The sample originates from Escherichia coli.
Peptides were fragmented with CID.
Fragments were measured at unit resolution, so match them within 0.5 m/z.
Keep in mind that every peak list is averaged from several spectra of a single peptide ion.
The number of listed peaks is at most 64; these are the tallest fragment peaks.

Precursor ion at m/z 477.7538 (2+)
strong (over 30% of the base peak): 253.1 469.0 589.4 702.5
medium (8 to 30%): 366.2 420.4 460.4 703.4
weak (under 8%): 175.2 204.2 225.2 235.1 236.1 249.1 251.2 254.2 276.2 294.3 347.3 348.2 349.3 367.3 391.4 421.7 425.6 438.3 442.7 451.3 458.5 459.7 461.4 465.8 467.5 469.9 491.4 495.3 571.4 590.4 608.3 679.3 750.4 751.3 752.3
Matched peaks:
y1: 175.2
y2: 276.2
y3: 347.3
y4: 460.4
y5: 589.4
y6: 702.5
y7++: 420.4
b2: 253.1
b3: 366.2
b4: 495.3
b5: 608.3
b2-H2O: 235.1
precursor-H2O++: 469.0
b3 iso1: 367.3
y4 iso1: 461.4
y6 iso1: 703.4
Best hit: DHIELATR
Reliability: 99%
Modifications: none; Elemental formula: C40H67N13O14; Monoisotopic mass: 953.4930 Da; Cleavages seen: 7 of 7; From protein: Anaerobic glycerol-3-phosphate dehydrogenase subunit C (glpC, P0A996); Species: Escherichia coli